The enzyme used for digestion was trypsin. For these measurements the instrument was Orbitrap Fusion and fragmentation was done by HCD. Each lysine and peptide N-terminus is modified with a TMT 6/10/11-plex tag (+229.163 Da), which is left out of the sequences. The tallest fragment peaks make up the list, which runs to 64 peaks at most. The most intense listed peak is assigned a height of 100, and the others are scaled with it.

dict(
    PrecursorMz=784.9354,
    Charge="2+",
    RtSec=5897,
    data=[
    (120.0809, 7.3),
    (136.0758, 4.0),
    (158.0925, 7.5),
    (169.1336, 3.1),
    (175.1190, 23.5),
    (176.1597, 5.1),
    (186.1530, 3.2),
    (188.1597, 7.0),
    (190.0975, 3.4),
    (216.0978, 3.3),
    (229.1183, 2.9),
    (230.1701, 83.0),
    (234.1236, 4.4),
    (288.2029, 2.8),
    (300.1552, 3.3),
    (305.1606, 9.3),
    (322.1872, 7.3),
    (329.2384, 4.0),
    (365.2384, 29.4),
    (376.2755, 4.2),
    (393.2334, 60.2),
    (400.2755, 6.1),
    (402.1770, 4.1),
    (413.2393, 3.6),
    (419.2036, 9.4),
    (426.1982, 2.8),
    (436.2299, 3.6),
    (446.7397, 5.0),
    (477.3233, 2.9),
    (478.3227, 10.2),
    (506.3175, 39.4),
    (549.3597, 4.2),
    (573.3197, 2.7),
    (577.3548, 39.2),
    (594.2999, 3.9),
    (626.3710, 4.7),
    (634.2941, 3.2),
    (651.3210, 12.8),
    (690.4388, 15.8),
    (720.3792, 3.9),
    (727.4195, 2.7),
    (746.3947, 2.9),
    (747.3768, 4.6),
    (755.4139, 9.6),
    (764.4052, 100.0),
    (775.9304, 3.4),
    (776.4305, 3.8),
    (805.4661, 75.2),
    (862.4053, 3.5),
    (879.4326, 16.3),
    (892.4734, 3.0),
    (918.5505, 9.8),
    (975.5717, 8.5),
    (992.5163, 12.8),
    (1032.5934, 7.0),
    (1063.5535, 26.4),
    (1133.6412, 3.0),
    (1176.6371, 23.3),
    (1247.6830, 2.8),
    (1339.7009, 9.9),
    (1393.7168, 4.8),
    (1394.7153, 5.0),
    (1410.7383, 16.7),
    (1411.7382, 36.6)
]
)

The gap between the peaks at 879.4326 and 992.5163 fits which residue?
The gap comes to 113.0837. The residue that fits is leucine or isoleucine (L/I), residue mass 113.0841.

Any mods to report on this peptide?
Modifications to report: none.

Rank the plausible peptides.
YLALDLGGTNFR
Assignment confidence: high, 99%
Close rivals: n/a

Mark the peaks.
immonium F at 120.0809, immonium Y at 136.0758, y1-NH3 at 158.0925, y1 at 175.1190, internal TN at 216.0978, internal LD at 229.1183, intact tag at 230.1701, internal ALD at 300.1552, y2-NH3 at 305.1606, y2 at 322.1872, a1 at 365.2384, b1 at 393.2334, internal LALD at 413.2393, y3-NH3 at 419.2036, y3 at 436.2299, a2 at 478.3227, b2 at 506.3175, a3 at 549.3597, b3 at 577.3548, y5 at 594.2999, y6-NH3 at 634.2941, y6 at 651.3210, b4 at 690.4388, y7-H2O at 746.3947, y7-NH3 at 747.3768, y7 at 764.4052, p-H2O 2+ at 775.9304, p-H2O 2+ 13C at 776.4305, b5 at 805.4661, y8-NH3 at 862.4053, y8 at 879.4326, b6 at 918.5505, b7 at 975.5717, y9 at 992.5163, b8 at 1032.5934, y10 at 1063.5535, b9 at 1133.6412, y11 at 1176.6371, b10 at 1247.6830

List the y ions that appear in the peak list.
y1, y2, y3, y5, y6, y7, y8, y9, y10 and y11.

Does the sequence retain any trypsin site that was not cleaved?
The peptide contains none.